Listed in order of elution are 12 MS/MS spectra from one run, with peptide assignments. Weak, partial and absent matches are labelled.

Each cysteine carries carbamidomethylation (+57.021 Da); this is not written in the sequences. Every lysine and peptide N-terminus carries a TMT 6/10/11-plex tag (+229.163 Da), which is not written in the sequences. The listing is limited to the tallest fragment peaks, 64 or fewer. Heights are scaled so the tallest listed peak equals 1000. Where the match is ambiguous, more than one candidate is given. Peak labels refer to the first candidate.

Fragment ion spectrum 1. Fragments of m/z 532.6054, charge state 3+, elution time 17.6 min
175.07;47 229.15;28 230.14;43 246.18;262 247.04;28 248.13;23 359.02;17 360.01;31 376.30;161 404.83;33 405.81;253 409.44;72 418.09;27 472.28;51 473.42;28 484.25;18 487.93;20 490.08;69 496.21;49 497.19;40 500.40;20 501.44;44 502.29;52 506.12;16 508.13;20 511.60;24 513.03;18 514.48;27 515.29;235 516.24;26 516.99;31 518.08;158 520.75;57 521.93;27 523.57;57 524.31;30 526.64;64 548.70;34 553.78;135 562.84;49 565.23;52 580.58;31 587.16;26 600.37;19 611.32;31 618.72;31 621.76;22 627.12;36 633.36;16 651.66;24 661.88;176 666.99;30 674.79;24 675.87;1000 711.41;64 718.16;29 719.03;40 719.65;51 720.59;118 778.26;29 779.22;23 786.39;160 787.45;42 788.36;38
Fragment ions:
175.07,y_1
246.18,y_2
472.28,y_4
501.44,b_3
600.37,b_4
675.87,b_11++
553.78,b_9-H2O++
Ranking:
* LGTVADCGVPEAR, carrying a sodium ion in place of a proton (+21.982 Da) at an undetermined site - 90%
Organism: Mus musculus

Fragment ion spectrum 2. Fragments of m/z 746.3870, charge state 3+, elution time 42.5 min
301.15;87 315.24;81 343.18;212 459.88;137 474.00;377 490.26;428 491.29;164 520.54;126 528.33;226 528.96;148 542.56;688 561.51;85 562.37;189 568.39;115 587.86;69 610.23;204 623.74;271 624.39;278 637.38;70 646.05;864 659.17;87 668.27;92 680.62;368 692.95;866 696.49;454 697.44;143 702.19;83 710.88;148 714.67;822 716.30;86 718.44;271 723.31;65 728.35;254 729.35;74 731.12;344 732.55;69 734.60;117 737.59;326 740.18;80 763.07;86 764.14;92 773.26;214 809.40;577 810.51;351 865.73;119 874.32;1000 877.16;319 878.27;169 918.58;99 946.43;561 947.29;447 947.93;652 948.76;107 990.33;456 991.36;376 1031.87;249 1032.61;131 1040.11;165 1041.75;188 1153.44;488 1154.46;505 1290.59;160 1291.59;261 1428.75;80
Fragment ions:
490.26,y_3
877.16,y_7
990.33,y_8
1153.44,y_9
1290.59,y_10
646.05,y_10++
714.67,y_11++
947.93,y_15++
343.18,b_1
809.40,b_5
946.43,b_6
474.00,b_6++
542.56,b_7++
623.74,b_8++
680.62,b_9++
737.59,b_10++
773.26,b_11++
874.32,b_13++
1031.87,b_15++
728.35,b_10-H2O++
315.24,a_1
568.39,b_3 or y_9-H2O++
740.18,parent-H2O+++
491.29,y_3 M+1
810.51,b_5 M+1
878.27,y_7 M+1
Ranking:
* LPQQIHHYLNASDWER isolated at M+1 - 90%
* LPQQIHHYLN[Deamidated]ASDWER - 10%
A deamidated peptide is hard to tell from a heavier isotope of the unmodified one.
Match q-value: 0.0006 | Organism: Mus musculus

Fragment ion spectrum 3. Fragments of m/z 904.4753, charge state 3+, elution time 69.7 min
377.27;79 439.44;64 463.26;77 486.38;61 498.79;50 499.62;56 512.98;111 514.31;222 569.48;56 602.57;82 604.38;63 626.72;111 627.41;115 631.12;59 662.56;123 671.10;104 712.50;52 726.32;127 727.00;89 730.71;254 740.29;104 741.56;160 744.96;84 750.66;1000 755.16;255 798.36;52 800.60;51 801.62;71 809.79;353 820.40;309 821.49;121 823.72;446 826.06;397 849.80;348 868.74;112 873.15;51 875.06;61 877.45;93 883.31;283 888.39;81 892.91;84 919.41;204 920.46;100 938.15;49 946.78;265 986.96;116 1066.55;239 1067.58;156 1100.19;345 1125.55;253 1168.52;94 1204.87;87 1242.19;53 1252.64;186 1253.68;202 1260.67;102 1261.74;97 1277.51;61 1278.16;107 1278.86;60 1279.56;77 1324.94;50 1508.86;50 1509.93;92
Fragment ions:
463.26,y_4
820.40,y_5
919.41,y_6
1066.55,y_7
602.57,y_8++
1260.67,y_9
631.12,y_9++
730.71,y_11++
986.96,y_15++
1168.52,y_18++
377.27,b_1
514.31,b_2
740.29,b_4
877.45,b_5
439.44,b_5++
512.98,b_6++
569.48,b_7++
1252.64,b_8
626.72,b_8++
662.56,b_9++
726.32,b_10++
1508.86,b_11
755.16,b_11++
823.72,b_12++
946.78,b_14++
1125.55,b_15++
750.66,b_15+++
826.06,b_17+++
849.80,b_18+++
486.38,a_2
888.39,b_13-NH3++ or b_13-H2O++
821.49,y_5 M+1
920.46,y_6 M+1
1067.58,y_7 M+1
1261.74,y_9 M+1
Ranking:
* FHPEHFLDAQGHFVKPEAF - 99%
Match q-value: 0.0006

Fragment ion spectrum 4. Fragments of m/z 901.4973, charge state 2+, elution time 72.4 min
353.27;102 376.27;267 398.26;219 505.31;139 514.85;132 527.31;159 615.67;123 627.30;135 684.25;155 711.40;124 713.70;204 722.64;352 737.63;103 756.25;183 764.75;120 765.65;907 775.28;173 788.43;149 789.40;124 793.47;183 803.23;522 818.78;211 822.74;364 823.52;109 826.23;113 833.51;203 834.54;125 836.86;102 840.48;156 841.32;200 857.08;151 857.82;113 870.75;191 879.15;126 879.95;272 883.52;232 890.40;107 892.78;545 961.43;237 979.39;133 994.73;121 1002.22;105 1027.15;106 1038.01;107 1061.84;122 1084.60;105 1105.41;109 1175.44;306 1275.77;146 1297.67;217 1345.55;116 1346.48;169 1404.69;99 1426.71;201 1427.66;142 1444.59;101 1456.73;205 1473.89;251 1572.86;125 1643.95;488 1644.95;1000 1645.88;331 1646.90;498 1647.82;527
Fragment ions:
376.27,y_1
505.31,y_2
1175.44,y_7
1345.55,y_9
1473.89,y_10
737.63,y_10++
627.30,b_4
684.25,b_5
1297.67,b_9
1426.71,b_10
1456.73,y_10-NH3
892.78,parent-H2O++
1427.66,b_10 M+1
Ranking:
* VQGIGWYLEEK with a sodium ion in place of a proton (+21.982 Da) (unlocalised) - 90%
Organism: Mus musculus

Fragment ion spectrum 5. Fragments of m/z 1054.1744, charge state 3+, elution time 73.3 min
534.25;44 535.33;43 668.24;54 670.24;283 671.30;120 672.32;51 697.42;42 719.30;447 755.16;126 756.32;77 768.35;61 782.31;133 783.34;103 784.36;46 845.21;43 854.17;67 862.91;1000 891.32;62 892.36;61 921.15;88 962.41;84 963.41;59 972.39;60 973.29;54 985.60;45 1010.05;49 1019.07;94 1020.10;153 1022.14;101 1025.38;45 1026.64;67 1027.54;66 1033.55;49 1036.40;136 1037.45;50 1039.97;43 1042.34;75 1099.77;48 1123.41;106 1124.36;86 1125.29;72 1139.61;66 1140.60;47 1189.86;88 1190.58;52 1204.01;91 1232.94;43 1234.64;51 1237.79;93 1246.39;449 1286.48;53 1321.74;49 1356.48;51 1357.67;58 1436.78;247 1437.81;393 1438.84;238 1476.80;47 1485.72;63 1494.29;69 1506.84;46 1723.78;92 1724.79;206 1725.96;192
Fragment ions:
670.24,y_6
1025.38,y_9
1139.61,y_10
1436.78,y_13
719.30,y_13++
1204.01,y_22++
668.24,b_3
755.16,b_4
1036.40,b_7
1123.41,b_8
1724.79,b_13
862.91,b_13++
1189.86,b_19++
1246.39,b_20++
1234.64,y_11-H2O
1321.74,y_12-H2O
962.41,y_17-NH3++ or y_17-H2O++
671.30,y_6 M+1
756.32,b_4 M+1
1037.45,b_7 M+1
1124.36,b_8 M+1
1140.60,y_10 M+1
1725.96,b_13 M+1
Ranking:
* CYDSPPSSPEM[Oxidation]N[Deamidated]IPSLNNQLPVDAIR - 70%
* CYDSPPSSPEM[Oxidation]NIPSLNN[Deamidated]QLPVDAIR - 5%
Same sequence; the site is what is uncertain.

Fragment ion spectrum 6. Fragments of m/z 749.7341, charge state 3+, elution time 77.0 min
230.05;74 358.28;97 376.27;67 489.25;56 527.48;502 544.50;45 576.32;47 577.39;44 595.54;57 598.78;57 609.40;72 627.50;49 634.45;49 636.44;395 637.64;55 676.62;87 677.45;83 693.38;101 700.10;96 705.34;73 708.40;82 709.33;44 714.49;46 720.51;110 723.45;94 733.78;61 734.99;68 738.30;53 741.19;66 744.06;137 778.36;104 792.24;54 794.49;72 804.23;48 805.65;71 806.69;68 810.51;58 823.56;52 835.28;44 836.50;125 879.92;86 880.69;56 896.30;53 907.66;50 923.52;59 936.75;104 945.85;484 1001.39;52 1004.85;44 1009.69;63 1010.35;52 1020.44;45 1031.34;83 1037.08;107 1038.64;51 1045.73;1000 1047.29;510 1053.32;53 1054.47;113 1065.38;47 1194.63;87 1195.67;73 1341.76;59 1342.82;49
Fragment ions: none made
Ranking: no peptide assigned

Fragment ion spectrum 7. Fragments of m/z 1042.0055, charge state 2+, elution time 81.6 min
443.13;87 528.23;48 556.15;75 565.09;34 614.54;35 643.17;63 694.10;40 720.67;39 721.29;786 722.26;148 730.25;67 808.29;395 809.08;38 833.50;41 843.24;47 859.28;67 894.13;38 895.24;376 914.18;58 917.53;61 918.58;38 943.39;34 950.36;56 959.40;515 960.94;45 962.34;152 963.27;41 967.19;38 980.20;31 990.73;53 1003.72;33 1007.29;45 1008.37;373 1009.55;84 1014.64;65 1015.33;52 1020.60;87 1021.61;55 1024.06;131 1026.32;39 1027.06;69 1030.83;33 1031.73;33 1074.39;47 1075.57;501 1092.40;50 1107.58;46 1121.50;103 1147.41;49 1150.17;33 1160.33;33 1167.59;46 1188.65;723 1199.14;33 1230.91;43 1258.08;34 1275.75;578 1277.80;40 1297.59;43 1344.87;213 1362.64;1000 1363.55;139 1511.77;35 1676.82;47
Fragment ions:
721.29,y_6
808.29,y_7
895.24,y_8
1008.37,y_9
1121.50,y_10
1511.77,y_13
443.13,b_2
833.50,b_5
962.34,b_6
1075.57,b_7
1188.65,b_8
1275.75,b_9
1362.64,b_10
1676.82,b_13
722.26,y_6 M+1
963.27,b_6 M+1
1009.55,y_9 M+1
1363.55,b_10 M+1
Ranking:
* VNECTEILSSPGCQIF - 99%
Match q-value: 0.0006

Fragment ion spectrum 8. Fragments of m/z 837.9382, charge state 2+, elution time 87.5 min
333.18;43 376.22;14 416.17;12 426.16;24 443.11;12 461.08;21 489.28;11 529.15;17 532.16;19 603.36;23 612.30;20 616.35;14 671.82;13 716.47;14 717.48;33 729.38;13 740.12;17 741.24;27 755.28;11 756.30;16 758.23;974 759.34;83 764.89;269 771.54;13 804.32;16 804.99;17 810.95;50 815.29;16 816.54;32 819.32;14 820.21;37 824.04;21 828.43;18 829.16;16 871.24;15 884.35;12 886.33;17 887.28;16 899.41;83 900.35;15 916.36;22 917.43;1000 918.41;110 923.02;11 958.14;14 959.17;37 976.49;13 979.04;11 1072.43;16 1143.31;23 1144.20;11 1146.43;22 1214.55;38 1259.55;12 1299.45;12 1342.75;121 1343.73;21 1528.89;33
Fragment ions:
333.18,y_2
461.08,y_3
758.23,y_6
1146.43,y_10
717.48,b_4
917.43,b_6
1143.31,b_8
1214.55,b_9
1342.75,b_10
1528.89,b_11
741.24,y_6-NH3
899.41,b_6-H2O
759.34,y_6 M+1
900.35,b_6-H2O M+1
918.41,b_6 M+1
1144.20,b_8 M+1
1343.73,b_10 M+1
Ranking:
* WLSTSIPEAQWQ - 99%
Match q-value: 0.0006 | Organism: Mus musculus

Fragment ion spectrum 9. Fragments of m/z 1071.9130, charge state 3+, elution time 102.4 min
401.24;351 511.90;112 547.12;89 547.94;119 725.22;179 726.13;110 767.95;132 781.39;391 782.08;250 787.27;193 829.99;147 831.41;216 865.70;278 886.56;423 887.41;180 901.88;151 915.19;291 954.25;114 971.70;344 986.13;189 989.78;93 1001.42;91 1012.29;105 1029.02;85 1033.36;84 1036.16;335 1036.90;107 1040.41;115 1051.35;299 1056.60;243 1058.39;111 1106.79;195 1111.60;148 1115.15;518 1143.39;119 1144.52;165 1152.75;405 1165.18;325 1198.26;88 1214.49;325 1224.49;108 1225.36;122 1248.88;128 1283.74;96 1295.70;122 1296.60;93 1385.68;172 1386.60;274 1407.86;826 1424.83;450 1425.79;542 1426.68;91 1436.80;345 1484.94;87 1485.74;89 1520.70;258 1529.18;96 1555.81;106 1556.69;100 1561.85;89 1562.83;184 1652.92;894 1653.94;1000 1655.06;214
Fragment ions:
401.24,y_3
787.27,y_7
886.56,y_8
1056.60,y_10
1385.68,y_13
1484.94,y_14
1555.81,y_15
1652.92,y_16
1407.86,y_27++
1111.60,b_9
1295.70,b_11
1424.83,b_12
1561.85,b_13
781.39,b_13++
829.99,b_14++
865.70,b_15++
915.19,b_16++
971.70,b_17++
1036.16,b_18++
1115.15,b_20++
1214.49,b_22++
1520.70,b_28++
1248.88,b_23-H2O++
887.41,y_8 M+1
1296.60,b_11 M+1
1485.74,y_14 M+1
1556.69,y_15 M+1
1653.94,y_16 M+1
Ranking:
* IGPVEVESALAEHPAVLESAVVSSPDP[Oxidation]IR - 65%

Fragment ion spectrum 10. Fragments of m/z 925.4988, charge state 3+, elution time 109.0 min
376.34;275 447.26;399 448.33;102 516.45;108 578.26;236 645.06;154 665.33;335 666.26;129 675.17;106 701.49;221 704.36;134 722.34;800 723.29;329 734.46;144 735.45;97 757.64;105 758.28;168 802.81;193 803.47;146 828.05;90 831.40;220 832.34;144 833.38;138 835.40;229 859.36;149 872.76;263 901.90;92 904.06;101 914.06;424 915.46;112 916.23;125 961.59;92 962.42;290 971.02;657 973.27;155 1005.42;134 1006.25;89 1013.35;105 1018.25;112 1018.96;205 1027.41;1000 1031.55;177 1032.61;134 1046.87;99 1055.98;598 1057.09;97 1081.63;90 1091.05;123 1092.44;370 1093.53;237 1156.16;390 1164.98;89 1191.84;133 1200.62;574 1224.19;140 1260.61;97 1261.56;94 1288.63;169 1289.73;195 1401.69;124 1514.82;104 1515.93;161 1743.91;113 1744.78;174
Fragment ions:
376.34,y_1
447.26,y_2
578.26,y_3
665.33,y_4
722.34,y_5
835.40,y_6
1031.55,y_8
516.45,y_8++
1260.61,y_10
675.17,b_3
1005.42,b_6
1092.44,b_7
1288.63,b_9
1401.69,b_10
701.49,b_10++
1514.82,b_11
1743.91,b_13
1027.41,b_16++
1055.98,b_17++
704.36,y_5-H2O
961.59,b_15-H2O++
448.33,y_2 M+1
666.26,y_4 M+1
723.29,y_5 M+1
1006.25,b_6 M+1
1032.61,y_8 M+1
1093.53,b_7 M+1
1261.56,y_10 M+1
Ranking:
* QW[Dioxidation]VDQSSPVLLDNPVLGSMAK - 80%

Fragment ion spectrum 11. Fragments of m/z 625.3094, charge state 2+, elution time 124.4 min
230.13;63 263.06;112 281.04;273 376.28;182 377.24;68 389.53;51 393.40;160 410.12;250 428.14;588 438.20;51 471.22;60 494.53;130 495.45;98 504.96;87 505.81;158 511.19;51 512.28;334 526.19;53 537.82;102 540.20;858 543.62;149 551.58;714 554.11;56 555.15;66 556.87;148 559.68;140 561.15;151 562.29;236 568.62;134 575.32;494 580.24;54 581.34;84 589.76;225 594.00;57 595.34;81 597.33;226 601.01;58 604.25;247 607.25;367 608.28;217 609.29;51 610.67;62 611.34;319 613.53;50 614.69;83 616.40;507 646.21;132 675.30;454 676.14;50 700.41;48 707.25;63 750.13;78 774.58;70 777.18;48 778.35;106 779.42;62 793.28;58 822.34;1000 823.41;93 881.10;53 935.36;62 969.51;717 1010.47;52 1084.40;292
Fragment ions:
281.04,y_2
428.14,y_3
575.32,y_4
646.21,y_5
793.28,y_6
604.25,b_3
675.30,b_4
822.34,b_5
969.51,b_6
1084.40,b_7
263.06,y_2-H2O
410.12,y_3-H2O
616.40,parent-H2O++
676.14,b_4 M+1
823.41,b_5 M+1
Ranking:
* NLFAFFDM[Oxidation] - 99%
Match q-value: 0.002 | Organism: Mus musculus

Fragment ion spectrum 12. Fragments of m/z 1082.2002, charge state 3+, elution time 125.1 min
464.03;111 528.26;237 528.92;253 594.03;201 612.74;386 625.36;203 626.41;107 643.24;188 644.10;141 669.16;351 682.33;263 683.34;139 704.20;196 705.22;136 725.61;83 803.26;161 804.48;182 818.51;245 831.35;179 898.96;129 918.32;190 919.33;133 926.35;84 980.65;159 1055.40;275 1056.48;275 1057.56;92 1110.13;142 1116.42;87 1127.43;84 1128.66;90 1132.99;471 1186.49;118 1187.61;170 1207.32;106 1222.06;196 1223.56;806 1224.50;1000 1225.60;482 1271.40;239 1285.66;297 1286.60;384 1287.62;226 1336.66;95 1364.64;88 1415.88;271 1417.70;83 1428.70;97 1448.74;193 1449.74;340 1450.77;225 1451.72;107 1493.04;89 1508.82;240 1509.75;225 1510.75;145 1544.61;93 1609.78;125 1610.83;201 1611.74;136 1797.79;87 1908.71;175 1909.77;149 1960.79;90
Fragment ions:
804.48,y_6
1056.48,y_8
528.92,y_8++
1127.43,y_9
1224.50,y_10
612.74,y_10++
669.16,y_11++
1610.83,y_14
898.96,y_15++
980.65,y_16++
625.36,b_5
682.33,b_6
926.35,b_8
1055.40,b_9
1186.49,b_10
1285.66,b_11
1448.74,b_12
626.41,b_5 M+1
683.34,b_6 M+1
1057.56,y_8 M+1
1225.60,y_10 M+1
1611.74,y_14 M+1
Ranking:
* GLGPAGPFEMVYWTGDIPAHDVWQQ[Deamidated]SR - 40%
* GLGPAGPFEMVYWTGDIPAHDVWQ[Deamidated]QSR - 35%
Same sequence; the site is what is uncertain.

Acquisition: The sample under study is from Mus musculus. Recorded for this sample: material: liver; strain: Collaborative Cross inbred strains (mixed); mixed: 10 Collaborative Cross mice of both sexes plus pooled reference channel. Digestion of the proteins employed trypsin. Instrument: Orbitrap Fusion Lumos (fragmentation by CID). Fragment masses are of low resolution, good to about 0.5 m/z.